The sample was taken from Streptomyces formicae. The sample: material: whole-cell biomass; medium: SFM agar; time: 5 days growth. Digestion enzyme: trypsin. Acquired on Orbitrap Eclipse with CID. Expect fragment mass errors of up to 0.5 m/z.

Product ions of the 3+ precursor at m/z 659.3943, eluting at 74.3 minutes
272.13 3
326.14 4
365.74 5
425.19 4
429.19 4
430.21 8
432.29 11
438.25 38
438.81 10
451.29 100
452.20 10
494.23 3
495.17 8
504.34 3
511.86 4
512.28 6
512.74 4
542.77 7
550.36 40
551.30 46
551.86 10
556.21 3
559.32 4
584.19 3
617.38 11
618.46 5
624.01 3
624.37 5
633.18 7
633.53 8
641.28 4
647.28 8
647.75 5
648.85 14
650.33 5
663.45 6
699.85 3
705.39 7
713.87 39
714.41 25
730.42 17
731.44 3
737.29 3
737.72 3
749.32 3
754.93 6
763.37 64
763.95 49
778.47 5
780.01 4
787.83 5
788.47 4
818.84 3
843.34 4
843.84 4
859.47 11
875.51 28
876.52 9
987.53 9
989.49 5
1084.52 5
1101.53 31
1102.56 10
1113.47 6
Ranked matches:
#1 (+304.21)-GAALLEQNPDLVK(+304.21) | very strong, 99%
Monoisotopic mass: 1975.1599 Da | Bond coverage: 10 of 12 | Species: Streptomyces formicae | Observed mass: 1975.161 Da | Residues whose order the peaks leave open: G1-A3
Peak labels:
y1: 451.29
b12++: 763.37
b8++: 551.30
y2: 550.36
b11++: 713.87
y5++: 438.25
b8: 1101.53
y5: 875.51
b5: 730.42
b6: 859.47
b4: 617.38
b8 13C: 1102.56
y1 13C: 452.20
y5 13C: 876.52
b7: 987.53
y6++: 495.17
b6++: 430.21
y3: 663.45
y4: 778.47
b8-NH3: 1084.52
b4 13C: 618.46
y6: 989.49
y7++: 559.32
b7++: 494.23
b3: 504.34
y8++: 624.01
b5 13C: 731.44